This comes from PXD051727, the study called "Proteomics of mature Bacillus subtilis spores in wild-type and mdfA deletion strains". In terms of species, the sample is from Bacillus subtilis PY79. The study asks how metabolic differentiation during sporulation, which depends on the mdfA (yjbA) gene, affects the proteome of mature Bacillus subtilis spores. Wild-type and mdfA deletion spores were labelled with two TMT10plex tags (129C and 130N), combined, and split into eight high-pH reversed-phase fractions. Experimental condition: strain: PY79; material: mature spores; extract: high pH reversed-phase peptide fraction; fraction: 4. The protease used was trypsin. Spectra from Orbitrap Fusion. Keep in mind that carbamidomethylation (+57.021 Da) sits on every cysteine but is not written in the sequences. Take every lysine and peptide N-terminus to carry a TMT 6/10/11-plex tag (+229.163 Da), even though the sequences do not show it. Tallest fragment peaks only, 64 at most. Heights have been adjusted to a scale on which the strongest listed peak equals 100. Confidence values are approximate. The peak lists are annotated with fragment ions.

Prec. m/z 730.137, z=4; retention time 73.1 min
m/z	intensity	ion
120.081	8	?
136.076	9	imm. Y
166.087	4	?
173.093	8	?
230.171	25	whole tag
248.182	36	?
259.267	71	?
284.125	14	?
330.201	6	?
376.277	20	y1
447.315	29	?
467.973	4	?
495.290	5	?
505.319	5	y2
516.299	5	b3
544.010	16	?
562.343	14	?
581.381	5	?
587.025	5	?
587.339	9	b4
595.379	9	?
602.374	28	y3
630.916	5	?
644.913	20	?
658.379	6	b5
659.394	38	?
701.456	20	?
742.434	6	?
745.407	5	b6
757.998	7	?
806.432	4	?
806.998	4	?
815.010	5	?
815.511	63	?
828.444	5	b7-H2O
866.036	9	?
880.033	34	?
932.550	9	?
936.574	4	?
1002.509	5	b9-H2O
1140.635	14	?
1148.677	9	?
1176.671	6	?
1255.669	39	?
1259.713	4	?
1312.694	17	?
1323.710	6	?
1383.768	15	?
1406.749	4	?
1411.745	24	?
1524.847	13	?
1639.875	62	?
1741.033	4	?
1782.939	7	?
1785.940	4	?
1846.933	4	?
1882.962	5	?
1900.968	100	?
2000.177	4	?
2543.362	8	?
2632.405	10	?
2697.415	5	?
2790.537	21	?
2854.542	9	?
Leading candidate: SAQAASTSSYVQAYSIIGVSDPEK
Estimated confidence: 0.90
Intensity explained: 12% | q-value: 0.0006 | From protein: FMN reductase (NADPH) (nfrA1, P39605) | Location: 33-56 | Observed mass: 2916.519 Da | Order taken from the database: S1-Q3, T7-D21